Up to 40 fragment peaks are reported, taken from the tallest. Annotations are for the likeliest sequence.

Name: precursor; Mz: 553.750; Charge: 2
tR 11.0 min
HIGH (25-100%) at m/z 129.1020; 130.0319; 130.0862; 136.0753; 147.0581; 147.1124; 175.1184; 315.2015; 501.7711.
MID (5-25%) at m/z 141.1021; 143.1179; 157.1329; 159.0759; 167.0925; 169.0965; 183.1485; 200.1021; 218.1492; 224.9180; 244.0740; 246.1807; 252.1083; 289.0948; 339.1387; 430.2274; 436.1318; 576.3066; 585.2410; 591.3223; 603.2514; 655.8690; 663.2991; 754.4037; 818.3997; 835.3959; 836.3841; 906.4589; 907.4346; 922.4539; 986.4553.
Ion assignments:
- y1 +K, 147.1124
- y2 +A, 218.1492
- y3 +P, 315.2015
- y4 +D, 430.2274
- y7 +M[+15.9949]QI, 818.3997
- b2 +C[+71.0371]N, 289.0948
- b3 +M[+15.9949], 436.1318
- y1-H2O, 129.1020
- y1-NH3, 130.0862
- y7-CH4SO, 754.4037
- a1, 147.0581
Interpretation: C[+71.0371]NM[+15.9949]QIDPAK
How sure: moderate, 70%

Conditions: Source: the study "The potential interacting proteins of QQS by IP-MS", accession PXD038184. Taxon: Arabidopsis thaliana. The sample: material: anthers; time: flower stage 12-15; extract: immunoprecipitate. Protease: trypsin. The instrument was LTQ, and the fragmentation method was HCD.